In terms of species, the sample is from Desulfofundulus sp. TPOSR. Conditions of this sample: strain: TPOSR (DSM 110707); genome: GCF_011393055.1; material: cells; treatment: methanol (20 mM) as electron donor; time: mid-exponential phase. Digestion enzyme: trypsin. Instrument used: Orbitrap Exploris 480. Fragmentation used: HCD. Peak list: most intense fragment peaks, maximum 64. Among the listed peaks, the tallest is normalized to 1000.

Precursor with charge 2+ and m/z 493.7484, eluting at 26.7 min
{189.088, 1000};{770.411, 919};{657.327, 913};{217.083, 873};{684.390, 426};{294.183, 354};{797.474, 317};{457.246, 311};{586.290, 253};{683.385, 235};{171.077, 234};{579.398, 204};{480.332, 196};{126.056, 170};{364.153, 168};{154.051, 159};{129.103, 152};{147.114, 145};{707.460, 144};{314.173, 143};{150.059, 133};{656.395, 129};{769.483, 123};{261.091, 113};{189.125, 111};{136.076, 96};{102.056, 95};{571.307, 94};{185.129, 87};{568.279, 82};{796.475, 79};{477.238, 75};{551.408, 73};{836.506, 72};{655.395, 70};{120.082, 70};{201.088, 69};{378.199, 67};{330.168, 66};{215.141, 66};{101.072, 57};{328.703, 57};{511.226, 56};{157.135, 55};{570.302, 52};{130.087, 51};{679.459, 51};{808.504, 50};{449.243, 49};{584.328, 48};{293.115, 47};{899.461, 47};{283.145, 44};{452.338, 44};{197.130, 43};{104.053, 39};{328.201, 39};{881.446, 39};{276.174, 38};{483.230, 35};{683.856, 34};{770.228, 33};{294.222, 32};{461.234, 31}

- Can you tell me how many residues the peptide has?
  Residue count: 8.

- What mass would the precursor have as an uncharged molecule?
  The expression (m/z − 1.00728) × 2 evaluates to 985.482 Da.

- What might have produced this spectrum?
  SEIAEYFK
Certainty: confident, 99%
Other possibilities: none

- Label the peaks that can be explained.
  147.11,y1
294.18,y2
457.25,y3
586.29,y4
657.33,y5
770.41,y6
899.46,y7
217.08,b2
330.17,b3
129.10,y1-H2O
130.09,y1-NH3
276.17,y2-H2O
568.28,y4-H2O
881.45,y7-H2O
189.09,a2
157.14,internal IA-CO
185.13,internal IA
201.09,internal AE
293.12,internal EY
314.17,internal EIA
364.15,internal AEY
477.24,internal IAEY
102.06,imm(E)
120.08,imm(F)
136.08,imm(Y)